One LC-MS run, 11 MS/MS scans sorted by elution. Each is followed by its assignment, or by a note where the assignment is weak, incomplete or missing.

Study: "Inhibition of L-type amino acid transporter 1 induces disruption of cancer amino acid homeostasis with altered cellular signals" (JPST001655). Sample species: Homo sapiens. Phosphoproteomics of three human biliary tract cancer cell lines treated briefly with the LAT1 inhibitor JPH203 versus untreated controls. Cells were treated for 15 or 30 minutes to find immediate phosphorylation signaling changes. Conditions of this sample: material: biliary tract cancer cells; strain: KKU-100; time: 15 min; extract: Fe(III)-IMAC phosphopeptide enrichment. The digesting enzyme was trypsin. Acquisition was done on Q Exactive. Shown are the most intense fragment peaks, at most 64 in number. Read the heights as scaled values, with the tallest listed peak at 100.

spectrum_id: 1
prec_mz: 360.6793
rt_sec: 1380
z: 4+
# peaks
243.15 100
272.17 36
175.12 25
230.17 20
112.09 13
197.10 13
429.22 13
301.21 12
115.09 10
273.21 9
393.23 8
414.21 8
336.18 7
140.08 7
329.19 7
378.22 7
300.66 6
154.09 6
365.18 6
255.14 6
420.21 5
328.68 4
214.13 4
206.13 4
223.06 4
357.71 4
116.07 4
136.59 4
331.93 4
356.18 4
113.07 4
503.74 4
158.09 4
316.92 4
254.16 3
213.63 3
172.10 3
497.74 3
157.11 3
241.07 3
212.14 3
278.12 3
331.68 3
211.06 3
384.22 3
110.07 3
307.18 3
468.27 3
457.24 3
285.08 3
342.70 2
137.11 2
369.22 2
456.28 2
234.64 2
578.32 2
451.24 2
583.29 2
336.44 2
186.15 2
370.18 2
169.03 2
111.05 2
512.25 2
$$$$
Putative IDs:
  (+229.16)-ASS(+79.97)REDGRPR (confidence 50%)
  (+229.16)-AS(+79.97)SREDGRPR (confidence 45%)
Fragment assignments (best match):
- y4^2, 243.15
- y2, 272.17
- y1, 175.12
- cleaved tag, 230.17
- imm. R-NH3, 112.09
- b6-H3PO4^2, 429.22
- b1, 301.21
- a1, 273.21
- parent-H3PO4^4, 336.18
- y5^2, 300.66
- y6^2, 365.18
- y2-NH3, 255.14
- int GR, 214.13
- y3-NH3^2, 206.13
- y2^2, 136.59
- y1-NH3, 158.09
- y2-H2O, 254.16
- y1-H2O, 157.11
- b4-H3PO4^2, 307.18
- y4-NH3, 468.27
- y4-NH3^2, 234.64
- y5-NH3, 583.29
- parent-H3PO4^4 isotope, 336.44

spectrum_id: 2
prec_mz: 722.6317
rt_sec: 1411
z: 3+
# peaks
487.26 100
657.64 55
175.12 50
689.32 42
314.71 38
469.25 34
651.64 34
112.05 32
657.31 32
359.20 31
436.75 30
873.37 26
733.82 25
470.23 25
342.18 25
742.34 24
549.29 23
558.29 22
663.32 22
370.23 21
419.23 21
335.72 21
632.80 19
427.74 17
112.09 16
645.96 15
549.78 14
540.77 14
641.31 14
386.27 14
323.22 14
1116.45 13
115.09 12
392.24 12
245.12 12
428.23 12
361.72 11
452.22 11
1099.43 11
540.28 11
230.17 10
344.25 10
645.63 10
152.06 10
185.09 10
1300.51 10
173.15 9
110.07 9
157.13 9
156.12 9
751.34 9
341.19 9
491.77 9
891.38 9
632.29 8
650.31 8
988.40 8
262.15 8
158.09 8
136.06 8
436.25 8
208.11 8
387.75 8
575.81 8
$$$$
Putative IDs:
  (+229.16)-RQRS(+79.97)DQDS(+79.97)DSDQPSR (confidence 85%)
  (+229.16)-RQRS(+79.97)DQDSDS(+79.97)DQPSR (confidence 15%)
Elemental formula: C74[13C]4H131N28[15N]O39P2; Precursor mass error: -0.3 ppm; Matched intensity: 45%
Fragment assignments (best match):
- y4, 487.26
- y1, 175.12
- y6, 689.32
- y4-H2O, 469.25
- y3, 359.20
- y8-H3PO4, 873.37
- y4-NH3, 470.23
- y3-NH3, 342.18
- b7-H3PO4^2, 549.29
- b4-H3PO4^2, 370.23
- b3^2, 335.72
- b5-H3PO4^2, 427.74
- imm. R-NH3, 112.09
- b1, 386.27
- y10-H3PO4, 1116.45
- y2-NH3, 245.12
- cleaved tag, 230.17
- int PS, 185.09
- y3-H2O, 341.19
- b6-H3PO4^2, 491.77
- y9-H3PO4, 988.40
- y2, 262.15
- y1-NH3, 158.09

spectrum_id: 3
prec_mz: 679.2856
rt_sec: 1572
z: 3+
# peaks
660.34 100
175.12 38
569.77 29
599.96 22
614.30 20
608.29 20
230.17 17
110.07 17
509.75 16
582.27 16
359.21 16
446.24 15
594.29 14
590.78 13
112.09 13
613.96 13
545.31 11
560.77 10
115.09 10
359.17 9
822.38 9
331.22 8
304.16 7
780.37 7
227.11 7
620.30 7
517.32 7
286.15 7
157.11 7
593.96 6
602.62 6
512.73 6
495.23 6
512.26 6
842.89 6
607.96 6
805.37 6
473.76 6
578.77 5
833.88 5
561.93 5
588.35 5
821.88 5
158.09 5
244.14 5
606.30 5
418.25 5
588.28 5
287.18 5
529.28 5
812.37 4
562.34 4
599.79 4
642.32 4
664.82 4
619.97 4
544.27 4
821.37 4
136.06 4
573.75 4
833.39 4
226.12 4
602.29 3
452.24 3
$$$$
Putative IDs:
  (+229.16)-ESVDSRDS(+79.97)SHS(+79.97)RER (confidence 55%)
  (+229.16)-ESVDSRDSS(+79.97)HS(+79.97)RER (confidence 20%)
  (+229.16)-ESVDSRDS(+79.97)S(+79.97)HSRER (confidence 15%)
  (+229.16)-ESVDS(+79.97)RDSSHS(+79.97)RER (confidence 5%)
Fragment assignments (best match):
- b4, 660.34
- y1, 175.12
- cleaved tag, 230.17
- imm. H, 110.07
- b7^2, 509.75
- b1, 359.21
- b2, 446.24
- imm. R-NH3, 112.09
- b3, 545.31
- int DSR, 359.17
- a1, 331.22
- y2, 304.16
- a3, 517.32
- y2-H2O, 286.15
- y1-H2O, 157.11
- y1-NH3, 158.09
- int SR, 244.14
- a2, 418.25
- y4-H3PO4, 529.28
- b8-H3PO4^2, 544.27
- b6^2, 452.24

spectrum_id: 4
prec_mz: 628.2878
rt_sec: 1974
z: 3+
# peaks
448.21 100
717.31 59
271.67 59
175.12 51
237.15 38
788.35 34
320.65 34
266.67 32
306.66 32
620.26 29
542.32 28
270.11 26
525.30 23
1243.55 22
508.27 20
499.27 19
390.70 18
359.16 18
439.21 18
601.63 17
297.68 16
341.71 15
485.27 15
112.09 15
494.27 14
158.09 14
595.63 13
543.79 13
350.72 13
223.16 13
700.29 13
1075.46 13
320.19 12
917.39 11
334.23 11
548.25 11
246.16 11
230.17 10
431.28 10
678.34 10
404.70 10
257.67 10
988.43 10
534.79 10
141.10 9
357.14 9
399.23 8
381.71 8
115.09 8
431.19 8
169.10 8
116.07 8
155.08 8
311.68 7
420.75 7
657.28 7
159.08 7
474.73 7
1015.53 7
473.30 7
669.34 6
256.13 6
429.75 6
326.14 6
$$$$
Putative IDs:
  (+229.16)-SRS(+79.97)PASAEAPGDSGER (confidence 99%)
Elemental formula: C69[13C]4H121N23[15N]O32P; Precursor mass error: -0.3 ppm; Matched intensity: 68%
Fragment assignments:
- y4, 448.21
- y7, 717.31
- b3-H3PO4^2, 271.67
- y1, 175.12
- b2^2, 237.15
- y8, 788.35
- b3^2, 320.65
- y6, 620.26
- b3-H3PO4, 542.32
- int PGD, 270.11
- y13, 1243.55
- b8-H3PO4^2, 499.27
- y7^2, 359.16
- b6-H2O^2, 439.21
- imm. R-NH3, 112.09
- y1-NH3, 158.09
- parent-H3PO4^3, 595.63
- y7-NH3, 700.29
- y11, 1075.46
- b4-H3PO4^2, 320.19
- y9, 917.39
- b8^2, 548.25
- cleaved tag, 230.17
- b5^2, 404.70
- y10, 988.43
- b9-H3PO4^2, 534.79
- int PA-CO, 141.10
- int PGDS, 357.14
- b6-H3PO4^2, 399.23
- y4-NH3, 431.19
- int PA, 169.10
- int PG, 155.08
- int AS, 159.08
- b7-H2O^2, 474.73
- b2, 473.30
- b12-H3PO4^2, 669.34
- int PAS, 256.13

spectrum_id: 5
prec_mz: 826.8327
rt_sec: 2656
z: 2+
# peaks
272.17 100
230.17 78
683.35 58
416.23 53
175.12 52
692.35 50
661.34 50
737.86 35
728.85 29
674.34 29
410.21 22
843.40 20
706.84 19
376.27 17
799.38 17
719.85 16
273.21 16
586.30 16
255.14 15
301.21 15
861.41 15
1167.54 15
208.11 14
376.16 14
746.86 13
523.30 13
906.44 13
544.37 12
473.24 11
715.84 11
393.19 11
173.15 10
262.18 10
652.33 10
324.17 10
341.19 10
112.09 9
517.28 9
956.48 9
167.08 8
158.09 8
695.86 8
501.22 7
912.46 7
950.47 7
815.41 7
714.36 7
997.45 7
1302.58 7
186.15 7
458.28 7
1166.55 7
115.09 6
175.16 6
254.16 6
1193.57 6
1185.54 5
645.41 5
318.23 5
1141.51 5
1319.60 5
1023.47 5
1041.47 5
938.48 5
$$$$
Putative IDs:
  (+229.16)-ADTS(+79.97)QEIC(+57.02)S(+79.97)PR (confidence 98%)
Elemental formula: C57[13C]4H104N17[15N]O29P2S; Precursor mass error: -0.5 ppm; Matched intensity: 40%
Fragment assignments:
- y2, 272.17
- cleaved tag, 230.17
- b2, 416.23
- y1, 175.12
- b6-H3PO4, 843.40
- a1, 273.21
- b4-H3PO4, 586.30
- y2-NH3, 255.14
- b1, 301.21
- y3-H3PO4, 341.19
- imm. R-NH3, 112.09
- b3, 517.28
- b7-H3PO4, 956.48
- y1-NH3, 158.09
- y4-H3PO4, 501.22
- b5-H3PO4, 714.36
- y2-H2O, 254.16

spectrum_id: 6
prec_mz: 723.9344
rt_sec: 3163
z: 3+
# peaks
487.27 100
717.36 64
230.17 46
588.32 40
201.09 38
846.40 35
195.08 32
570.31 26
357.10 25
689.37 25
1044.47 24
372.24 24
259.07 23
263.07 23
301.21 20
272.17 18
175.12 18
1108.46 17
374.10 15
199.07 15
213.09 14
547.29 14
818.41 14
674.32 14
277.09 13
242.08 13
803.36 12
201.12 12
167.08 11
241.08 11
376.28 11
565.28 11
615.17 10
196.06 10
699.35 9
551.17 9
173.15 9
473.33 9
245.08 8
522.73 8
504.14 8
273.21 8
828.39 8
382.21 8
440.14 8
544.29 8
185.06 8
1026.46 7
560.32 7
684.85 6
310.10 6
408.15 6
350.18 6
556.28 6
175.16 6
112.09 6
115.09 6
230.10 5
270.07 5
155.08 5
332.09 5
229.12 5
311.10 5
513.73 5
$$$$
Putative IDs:
  (+229.16)-AADTEEM(+15.99)DIEM(+15.99)DS(+79.97)GDEA (confidence 90%)
Elemental formula: C78[13C]4H130N18[15N]O43PS2; Precursor mass error: -1.8 ppm; Matched intensity: 50%
Fragment assignments:
- b3, 487.27
- b5, 717.36
- cleaved tag, 230.17
- b4, 588.32
- y2-H2O, 201.09
- b6, 846.40
- b4-H2O, 570.31
- a5, 689.37
- b8-CH4SO, 1044.47
- b2, 372.24
- b1, 301.21
- b8, 1108.46
- a6, 818.41
- b5-H2O, 699.35
- a1, 273.21
- b6-H2O, 828.39
- a4, 560.32

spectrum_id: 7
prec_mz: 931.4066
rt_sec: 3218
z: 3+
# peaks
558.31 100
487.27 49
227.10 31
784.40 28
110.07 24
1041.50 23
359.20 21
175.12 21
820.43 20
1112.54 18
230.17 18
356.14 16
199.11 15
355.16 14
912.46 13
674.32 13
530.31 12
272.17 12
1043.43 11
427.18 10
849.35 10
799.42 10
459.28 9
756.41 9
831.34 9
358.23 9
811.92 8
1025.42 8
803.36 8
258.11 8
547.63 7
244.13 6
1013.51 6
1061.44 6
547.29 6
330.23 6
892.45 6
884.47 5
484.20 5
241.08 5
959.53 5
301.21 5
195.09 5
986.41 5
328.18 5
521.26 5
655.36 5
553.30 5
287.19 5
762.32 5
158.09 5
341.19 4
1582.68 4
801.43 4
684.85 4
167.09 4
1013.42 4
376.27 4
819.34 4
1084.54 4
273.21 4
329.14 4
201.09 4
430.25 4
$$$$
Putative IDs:
  (+229.16)-GAEAPEQEAPEEALGHSSC(+57.02)SS(+79.97)PSR (confidence 75%)
  (+229.16)-GAEAPEQEAPEEALGHSS(+79.97)C(+57.02)SSPSR (confidence 10%)
  (+229.16)-GAEAPEQEAPEEALGHSSC(+57.02)S(+79.97)SPSR (confidence 10%)
Fragment assignments (best match):
- b4, 558.31
- b3, 487.27
- int PE, 227.10
- b6, 784.40
- imm. H, 110.07
- b8, 1041.50
- y3, 359.20
- y1, 175.12
- b9, 1112.54
- cleaved tag, 230.17
- int PEE, 356.14
- int PE-CO, 199.11
- int PEQ, 355.16
- b7, 912.46
- a4, 530.31
- y10-H3PO4, 1043.43
- int EAPE, 427.18
- y8-H3PO4, 849.35
- a3, 459.28
- a6, 756.41
- b2, 358.23
- int EQ, 258.11
- a8, 1013.51
- a2, 330.23
- a7, 884.47
- int PEQE, 484.20
- int GH, 195.09
- y9-H3PO4, 986.41
- b5, 655.36
- b1, 287.19
- y7-H3PO4, 762.32
- y1-NH3, 158.09
- y3-H2O, 341.19
- y15-H3PO4, 1582.68
- int GH-CO, 167.09
- a9, 1084.54
- int QEA, 329.14
- int AE, 201.09

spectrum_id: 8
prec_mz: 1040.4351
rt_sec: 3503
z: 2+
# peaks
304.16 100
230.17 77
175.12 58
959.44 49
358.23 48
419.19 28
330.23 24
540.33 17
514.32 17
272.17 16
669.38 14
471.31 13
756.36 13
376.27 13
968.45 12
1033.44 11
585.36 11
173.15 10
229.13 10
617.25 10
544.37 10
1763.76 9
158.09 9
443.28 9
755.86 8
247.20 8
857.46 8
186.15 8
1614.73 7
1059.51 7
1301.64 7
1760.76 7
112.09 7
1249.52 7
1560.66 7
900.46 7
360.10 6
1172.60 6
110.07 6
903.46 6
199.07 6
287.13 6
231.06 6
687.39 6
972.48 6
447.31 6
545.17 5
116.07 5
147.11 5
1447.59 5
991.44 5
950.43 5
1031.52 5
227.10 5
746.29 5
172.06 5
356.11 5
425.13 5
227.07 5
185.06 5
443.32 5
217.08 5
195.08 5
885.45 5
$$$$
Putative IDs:
  (+229.16)-QLSESES(+79.97)SLEM(+15.99)DDER (confidence 50%)
  (+229.16)-QLSESESS(+79.97)LEM(+15.99)DDER (confidence 35%)
  (+229.16)-QLSES(+79.97)ESSLEM(+15.99)DDER (confidence 10%)
  (+229.16)-QLS(+79.97)ESESSLEM(+15.99)DDER (confidence 5%)
Fragment assignments (best match):
- y2, 304.16
- cleaved tag, 230.17
- y1, 175.12
- b1, 358.23
- y3, 419.19
- a1, 330.23
- b3-H2O, 540.33
- b4-H2O, 669.38
- b2, 471.31
- y5-CH4SO, 617.25
- y1-NH3, 158.09
- b8-H3PO4, 1059.51
- b10-H3PO4, 1301.64
- imm. R-NH3, 112.09
- int DDE, 360.10
- b9-H3PO4, 1172.60
- b6, 903.46
- int SE-H2O, 199.07
- y2-NH3, 287.13
- int DD, 231.06
- b4, 687.39
- b7-H3PO4, 972.48
- parent-H3PO4^2, 991.44
- y6-CH4SO, 746.29
- a2, 443.32
- int SE, 217.08
- b6-H2O, 885.45

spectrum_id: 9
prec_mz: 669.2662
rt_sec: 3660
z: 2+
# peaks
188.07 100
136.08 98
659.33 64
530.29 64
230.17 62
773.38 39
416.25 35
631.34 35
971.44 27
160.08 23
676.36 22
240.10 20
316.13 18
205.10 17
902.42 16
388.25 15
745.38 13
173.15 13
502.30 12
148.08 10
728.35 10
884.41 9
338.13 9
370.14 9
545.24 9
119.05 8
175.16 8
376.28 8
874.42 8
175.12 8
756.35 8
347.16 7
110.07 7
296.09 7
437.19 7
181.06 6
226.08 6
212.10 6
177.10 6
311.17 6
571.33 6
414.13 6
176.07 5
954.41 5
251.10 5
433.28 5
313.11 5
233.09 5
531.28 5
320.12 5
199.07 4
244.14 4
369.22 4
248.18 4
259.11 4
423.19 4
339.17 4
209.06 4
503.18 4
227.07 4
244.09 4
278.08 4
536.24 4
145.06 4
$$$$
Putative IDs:
  (+229.16)-WNENES(+79.97)YS (confidence 90%)
  (+229.16)-WNENESYS(+79.97) (confidence 5%)
Elemental formula: C52[13C]4H78N12[15N]O23P; Precursor mass error: +0.2 ppm; Matched intensity: 55%
Fragment assignments (best match):
- imm. Y, 136.08
- b3, 659.33
- b2, 530.29
- cleaved tag, 230.17
- b4, 773.38
- b1, 416.25
- a3, 631.34
- b6-H3PO4, 971.44
- b5, 902.42
- a1, 388.25
- a4, 745.38
- a2, 502.30
- b5-H2O, 884.41
- y3-H3PO4, 338.13
- a5, 874.42
- b4-NH3, 756.35
- int NE-H2O, 226.08
- y2-H2O, 251.10
- int NE, 244.09

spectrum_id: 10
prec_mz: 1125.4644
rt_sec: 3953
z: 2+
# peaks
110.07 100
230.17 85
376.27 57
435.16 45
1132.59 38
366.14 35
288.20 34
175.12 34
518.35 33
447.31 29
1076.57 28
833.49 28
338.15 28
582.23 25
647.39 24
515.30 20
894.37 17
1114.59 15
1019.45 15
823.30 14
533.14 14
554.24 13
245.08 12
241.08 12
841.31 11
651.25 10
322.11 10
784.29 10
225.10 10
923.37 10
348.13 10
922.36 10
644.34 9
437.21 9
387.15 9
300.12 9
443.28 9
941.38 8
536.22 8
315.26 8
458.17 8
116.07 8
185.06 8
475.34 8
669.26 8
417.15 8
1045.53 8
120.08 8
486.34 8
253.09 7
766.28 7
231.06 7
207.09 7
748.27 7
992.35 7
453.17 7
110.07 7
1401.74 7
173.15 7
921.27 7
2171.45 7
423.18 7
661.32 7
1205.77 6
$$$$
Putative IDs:
  (+42.01)-ADHS(+79.97)FSDGVPS(+79.97)DSVEAAK(+229.16) (confidence 35%)
  (+42.01)-ADHS(+79.97)FS(+79.97)DGVPSDSVEAAK(+229.16) (confidence 30%)
  (+42.01)-ADHSFS(+79.97)DGVPS(+79.97)DSVEAAK(+229.16) (confidence 30%)
Fragment assignments (best match):
- imm. H, 110.07
- cleaved tag, 230.17
- y1, 376.27
- b4-H3PO4, 435.16
- b3, 366.14
- y3, 518.35
- y2, 447.31
- y6, 833.49
- a3, 338.15
- b5-H3PO4, 582.23
- y4, 647.39
- y9-H3PO4, 1114.59
- b4, 533.14
- b8-H3PO4, 841.31
- b7-H3PO4, 784.29
- int DH-CO, 225.10
- b3-H2O, 348.13
- b6-H3PO4, 669.26
- imm. F, 120.08
- int DH, 253.09
- b8-H2O, 921.27

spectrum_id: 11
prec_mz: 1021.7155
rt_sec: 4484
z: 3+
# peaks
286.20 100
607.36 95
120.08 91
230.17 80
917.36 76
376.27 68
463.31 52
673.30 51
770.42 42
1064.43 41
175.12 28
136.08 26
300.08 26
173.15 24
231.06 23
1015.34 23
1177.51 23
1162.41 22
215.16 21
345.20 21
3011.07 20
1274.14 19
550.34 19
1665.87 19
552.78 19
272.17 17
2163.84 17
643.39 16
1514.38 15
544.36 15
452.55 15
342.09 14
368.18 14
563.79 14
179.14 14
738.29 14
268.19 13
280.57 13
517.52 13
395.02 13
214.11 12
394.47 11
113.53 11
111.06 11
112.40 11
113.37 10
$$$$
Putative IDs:
  (+229.16)-DSGS(+79.97)DEDFLM(+15.99)EDDDDS(+79.97)DYGSSK(+229.16) (confidence 70%)
  (+229.16)-DS(+79.97)GSDEDFLM(+15.99)EDDDDS(+79.97)DYGSSK(+229.16) (confidence 25%)
Fragment assignments (best match):
- y4, 607.36
- imm. F, 120.08
- cleaved tag, 230.17
- b7-H3PO4, 917.36
- y1, 376.27
- y2, 463.31
- b5-H3PO4, 673.30
- y5, 770.42
- b8-H3PO4, 1064.43
- imm. Y, 136.08
- int DD, 231.06
- b7, 1015.34
- b9-H3PO4, 1177.51
- b8, 1162.41
- b1, 345.20
- y3, 550.34